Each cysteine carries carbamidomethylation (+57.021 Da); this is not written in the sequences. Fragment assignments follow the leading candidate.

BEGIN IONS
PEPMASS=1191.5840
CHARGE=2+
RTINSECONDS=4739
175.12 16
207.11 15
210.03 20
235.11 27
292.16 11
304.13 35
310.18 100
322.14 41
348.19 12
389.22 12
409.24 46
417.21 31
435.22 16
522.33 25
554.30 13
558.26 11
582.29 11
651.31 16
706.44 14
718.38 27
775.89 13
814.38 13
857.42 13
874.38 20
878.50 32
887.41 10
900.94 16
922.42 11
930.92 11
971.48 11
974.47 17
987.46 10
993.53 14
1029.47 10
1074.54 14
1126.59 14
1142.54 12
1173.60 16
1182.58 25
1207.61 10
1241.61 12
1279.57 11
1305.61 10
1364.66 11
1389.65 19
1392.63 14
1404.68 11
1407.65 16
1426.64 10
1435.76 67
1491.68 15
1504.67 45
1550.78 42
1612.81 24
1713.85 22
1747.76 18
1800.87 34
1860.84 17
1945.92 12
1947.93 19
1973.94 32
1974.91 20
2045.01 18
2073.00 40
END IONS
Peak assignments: 310.18 -> y(2) | 409.24 -> y(3) | 522.33 -> y(4) | 878.50 -> y(7) | 993.53 -> y(8) | 1435.76 -> y(12) | 718.38 -> y(12)++ | 1550.78 -> y(13) | 775.89 -> y(13)++ | 1713.85 -> y(14) | 857.42 -> y(14)++ | 1800.87 -> y(15) | 900.94 -> y(15)++ | 1947.93 -> y(16) | 974.47 -> y(16)++ | 1074.54 -> y(18)++ | 235.11 -> b(2) | 322.14 -> b(3) | 435.22 -> b(4) | 582.29 -> b(5) | 1389.65 -> b(12) | 1504.67 -> b(13) | 1747.76 -> b(15) | 874.38 -> b(15)++ | 1860.84 -> b(16) | 930.92 -> b(16)++ | 1973.94 -> b(17) | 987.46 -> b(17)++ | 2073.00 -> b(18) | 292.16 -> y(2)-H2O | 304.13 -> b(3)-H2O | 417.21 -> b(4)-H2O | 651.31 -> b(6)-H2O | 814.38 -> b(7)-H2O | 922.42 -> b(16)-NH3++ | 207.11 -> a(2) | 554.30 -> a(5) | 1945.92 -> a(17) | 1182.58 -> precursor-H2O++ | 348.19 -> internal SLF
Peptide matches:
- AYSLFSYN[Deamidated]TQGRDNELLVYK (0.98)
Elemental formula: C108H160N26O35 | Calculated mass: 2381.1539 Da | Precursor mass error: -0.2 ppm | Explained intensity: 75% | Backbone bonds with an ion: 13 of 19

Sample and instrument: Sample from Homo sapiens. Sample conditions: material: lung tissue; clinical group: lung adenocarcinoma tumor; method: nanoLC-MS/MS, Q Exactive Plus, data-dependent, label-free. The protein sample was treated with trypsin for digestion. Precursor fragmentation: HCD.